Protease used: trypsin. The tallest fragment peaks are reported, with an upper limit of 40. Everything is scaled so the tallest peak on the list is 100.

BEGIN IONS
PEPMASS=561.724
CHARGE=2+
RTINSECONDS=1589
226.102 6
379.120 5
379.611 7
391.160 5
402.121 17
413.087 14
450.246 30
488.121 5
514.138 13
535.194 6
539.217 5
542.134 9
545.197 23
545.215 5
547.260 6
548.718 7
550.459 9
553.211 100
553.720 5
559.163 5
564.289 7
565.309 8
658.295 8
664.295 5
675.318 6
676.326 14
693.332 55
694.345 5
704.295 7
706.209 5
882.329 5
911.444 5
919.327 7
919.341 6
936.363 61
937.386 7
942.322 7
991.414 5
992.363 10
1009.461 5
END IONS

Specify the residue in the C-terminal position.
R, that is, arginine.

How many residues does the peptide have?
It has 7 residues.

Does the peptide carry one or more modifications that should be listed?
Yes. To be listed: phosphorylation on Y2.

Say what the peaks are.
m/z 450.246: y3
m/z 564.289: y4
m/z 693.332: y5
m/z 936.363: y6
m/z 559.163: b3
m/z 547.260: y4-NH3
m/z 675.318: y5-H2O
m/z 919.341: y6-NH3
m/z 402.121: a2
m/z 553.211: precursor-NH3^2
m/z 391.160: internal-ENF

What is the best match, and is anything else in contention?
WY(+79.97)ENFQR, 99%

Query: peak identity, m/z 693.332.
The identity of the m/z 693.332 peak is y5: the last 5 residues (ENFQR), charge 1+.

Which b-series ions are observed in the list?
b3.

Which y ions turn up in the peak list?
y3, y4, y5 and y6.

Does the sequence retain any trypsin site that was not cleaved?
No site was missed.